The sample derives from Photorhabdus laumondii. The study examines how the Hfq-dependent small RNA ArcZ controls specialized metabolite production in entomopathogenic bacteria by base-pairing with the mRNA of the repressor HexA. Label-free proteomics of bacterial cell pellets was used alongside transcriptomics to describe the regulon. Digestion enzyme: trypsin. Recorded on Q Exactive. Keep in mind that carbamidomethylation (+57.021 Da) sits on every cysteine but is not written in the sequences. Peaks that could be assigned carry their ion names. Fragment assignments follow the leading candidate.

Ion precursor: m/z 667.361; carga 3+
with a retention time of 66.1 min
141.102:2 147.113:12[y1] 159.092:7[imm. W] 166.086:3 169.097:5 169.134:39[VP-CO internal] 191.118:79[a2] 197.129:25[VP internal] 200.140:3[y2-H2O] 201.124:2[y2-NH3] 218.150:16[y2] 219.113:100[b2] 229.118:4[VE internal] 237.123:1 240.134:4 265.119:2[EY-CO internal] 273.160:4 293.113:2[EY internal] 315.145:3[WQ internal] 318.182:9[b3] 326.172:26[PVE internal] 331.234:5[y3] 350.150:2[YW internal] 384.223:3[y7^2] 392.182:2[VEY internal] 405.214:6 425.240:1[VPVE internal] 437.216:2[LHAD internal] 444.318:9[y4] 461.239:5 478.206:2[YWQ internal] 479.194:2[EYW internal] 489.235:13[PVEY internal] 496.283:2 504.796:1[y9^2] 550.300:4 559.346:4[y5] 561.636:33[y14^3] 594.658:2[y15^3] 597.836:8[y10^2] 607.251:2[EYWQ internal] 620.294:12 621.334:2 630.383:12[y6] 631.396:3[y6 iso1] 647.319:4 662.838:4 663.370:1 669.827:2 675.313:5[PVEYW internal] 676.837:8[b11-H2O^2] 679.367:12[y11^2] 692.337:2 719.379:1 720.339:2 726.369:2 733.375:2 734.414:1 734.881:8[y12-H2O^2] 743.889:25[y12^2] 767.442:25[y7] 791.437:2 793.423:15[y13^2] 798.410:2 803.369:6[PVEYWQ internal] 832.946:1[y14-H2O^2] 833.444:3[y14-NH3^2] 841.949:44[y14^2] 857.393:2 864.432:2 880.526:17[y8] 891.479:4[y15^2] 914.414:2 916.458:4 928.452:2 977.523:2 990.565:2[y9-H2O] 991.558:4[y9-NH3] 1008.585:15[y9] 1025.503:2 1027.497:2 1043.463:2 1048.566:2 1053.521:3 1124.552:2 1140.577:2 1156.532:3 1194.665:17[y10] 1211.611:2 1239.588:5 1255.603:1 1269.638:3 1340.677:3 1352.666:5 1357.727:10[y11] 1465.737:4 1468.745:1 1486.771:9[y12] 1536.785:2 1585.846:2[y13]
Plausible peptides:
#1 AFVPVEYWQLHADLLAK, 99%
Modified residues: none | Molecular formula: C97H142N22O24 | Cleavages seen: 15 of 16 | Protein's organism: Photorhabdus laumondii | Neutral mass: 1999.061 Da